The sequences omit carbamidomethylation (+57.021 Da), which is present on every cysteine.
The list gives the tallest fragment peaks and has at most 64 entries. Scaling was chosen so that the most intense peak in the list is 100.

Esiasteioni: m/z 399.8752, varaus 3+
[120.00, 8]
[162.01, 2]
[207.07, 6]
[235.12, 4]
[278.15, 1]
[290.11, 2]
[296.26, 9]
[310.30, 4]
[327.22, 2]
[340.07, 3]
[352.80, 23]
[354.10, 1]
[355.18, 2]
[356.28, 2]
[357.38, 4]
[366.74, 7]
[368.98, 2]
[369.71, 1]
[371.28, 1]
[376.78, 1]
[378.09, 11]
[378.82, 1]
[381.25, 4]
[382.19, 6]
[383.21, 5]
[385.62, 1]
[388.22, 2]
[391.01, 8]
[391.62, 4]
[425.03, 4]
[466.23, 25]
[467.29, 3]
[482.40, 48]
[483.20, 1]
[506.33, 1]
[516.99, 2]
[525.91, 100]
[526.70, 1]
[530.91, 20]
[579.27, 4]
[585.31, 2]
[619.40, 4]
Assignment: FSDRILGMMK
Assignment confidence: firm
Next best: none
Modified residues: none
Intensity explained: 63%
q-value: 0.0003
Protein match: Uncharacterized protein YceH (yceH, O34833)
Residues: 64-73
Neutral mass: 1196.604 Da
Stretches of unproven order: R4-I5, G7-K10
Ions assigned:
m/z 525.91: y9^2
m/z 482.40: y8^2
m/z 466.23: y4
m/z 120.00: immonium F
m/z 366.74: b6^2
m/z 207.07: a2
m/z 235.12: b2
m/z 619.40: b5
m/z 310.30: b5^2
m/z 579.27: y5
m/z 425.03: y7^2
m/z 467.29: y4 isotope

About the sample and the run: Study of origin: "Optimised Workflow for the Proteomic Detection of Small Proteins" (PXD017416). The sample is from Bacillus subtilis subsp. subtilis str. 168. Sample details: strain: 168 trp+; material: cells; extract: Lys-C digest; method: LTQ Orbitrap Elite, CID. Fragmentation used: CID. The fragment scans are low resolution (about ±0.5 m/z).